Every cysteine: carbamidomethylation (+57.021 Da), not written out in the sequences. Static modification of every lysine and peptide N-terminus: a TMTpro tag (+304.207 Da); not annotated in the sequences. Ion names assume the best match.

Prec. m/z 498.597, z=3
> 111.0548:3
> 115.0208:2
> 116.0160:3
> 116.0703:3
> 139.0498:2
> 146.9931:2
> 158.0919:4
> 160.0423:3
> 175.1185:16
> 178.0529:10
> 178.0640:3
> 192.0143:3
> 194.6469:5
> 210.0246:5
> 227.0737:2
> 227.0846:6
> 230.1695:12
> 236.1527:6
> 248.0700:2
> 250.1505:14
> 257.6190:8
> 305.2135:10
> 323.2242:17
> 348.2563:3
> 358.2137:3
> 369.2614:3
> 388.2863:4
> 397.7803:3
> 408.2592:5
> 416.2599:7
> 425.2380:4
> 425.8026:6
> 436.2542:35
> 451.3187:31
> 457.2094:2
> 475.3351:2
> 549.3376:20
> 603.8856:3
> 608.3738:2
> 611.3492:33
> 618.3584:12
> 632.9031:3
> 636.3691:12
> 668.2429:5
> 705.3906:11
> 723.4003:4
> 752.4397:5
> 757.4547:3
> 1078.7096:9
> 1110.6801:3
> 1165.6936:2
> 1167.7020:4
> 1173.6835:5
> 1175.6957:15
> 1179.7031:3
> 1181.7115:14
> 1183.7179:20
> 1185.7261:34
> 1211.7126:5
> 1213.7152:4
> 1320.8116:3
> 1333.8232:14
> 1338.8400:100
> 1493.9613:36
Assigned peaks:
| m/z | ion |
|---|---|
| 451.3187 | y(1) +K |
| 611.3492 | y(2) +C |
| 436.2542 | b(1) +M |
| 549.3376 | b(2) +L |
| 636.3691 | b(3) +S |
| 723.4003 | b(4) +S |
| 618.3584 | b(3)-H2O |
| 705.3906 | b(4)-H2O |
| 408.2592 | a(1) |
| 608.3738 | a(3) |
| 305.2135 | whole tag |
Candidate sequences:
1) MLSSCCK, probability 99%
PTMs: only the fixed ones
Theoretical neutral mass: 1492.7697 Da
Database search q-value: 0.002
Protein match: Syntaxin-binding protein 1 (Stxbp1, P61765)
Residues: 40-46
Neutral mass: 1492.769 Da

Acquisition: organism=Rattus norvegicus. Proteolysis was carried out with trypsin. Mass spectrometer used: Orbitrap Exploris 480. Processing: isotope clusters collapsed and converted to charge 1; other peaks left as measured.